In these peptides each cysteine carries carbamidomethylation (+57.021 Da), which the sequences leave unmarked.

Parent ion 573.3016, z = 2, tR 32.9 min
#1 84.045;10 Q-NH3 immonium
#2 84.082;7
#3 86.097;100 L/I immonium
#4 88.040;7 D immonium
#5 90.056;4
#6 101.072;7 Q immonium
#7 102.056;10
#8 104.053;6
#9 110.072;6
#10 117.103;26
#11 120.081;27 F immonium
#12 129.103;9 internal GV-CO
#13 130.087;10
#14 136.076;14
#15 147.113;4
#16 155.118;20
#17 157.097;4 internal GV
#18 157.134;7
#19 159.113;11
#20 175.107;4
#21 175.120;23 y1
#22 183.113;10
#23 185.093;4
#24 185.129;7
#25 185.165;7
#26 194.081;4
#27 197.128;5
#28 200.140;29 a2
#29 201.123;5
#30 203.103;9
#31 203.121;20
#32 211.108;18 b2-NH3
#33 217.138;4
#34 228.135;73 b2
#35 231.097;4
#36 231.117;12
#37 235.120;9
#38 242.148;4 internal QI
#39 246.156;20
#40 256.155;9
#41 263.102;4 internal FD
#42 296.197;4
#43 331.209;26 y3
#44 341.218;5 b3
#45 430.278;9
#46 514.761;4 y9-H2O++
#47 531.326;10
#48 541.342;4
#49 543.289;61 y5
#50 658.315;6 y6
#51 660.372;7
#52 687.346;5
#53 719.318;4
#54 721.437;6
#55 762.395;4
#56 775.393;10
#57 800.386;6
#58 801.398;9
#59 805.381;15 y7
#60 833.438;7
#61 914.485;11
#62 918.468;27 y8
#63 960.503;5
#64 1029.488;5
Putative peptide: VQIFDPDGVR (prob. 0.99)
Modifications: none | Error: +0.8 ppm | Bonds covered: 6 of 9 | Organism: Myxococcus xanthus | Measured neutral mass: 1144.589 Da

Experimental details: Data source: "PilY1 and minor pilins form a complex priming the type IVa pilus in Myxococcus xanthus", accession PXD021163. The sample comes from Myxococcus xanthus DK 1622. Experimental condition: strain: DK1622 derivative. Digested with trypsin. Acquired on Q Exactive.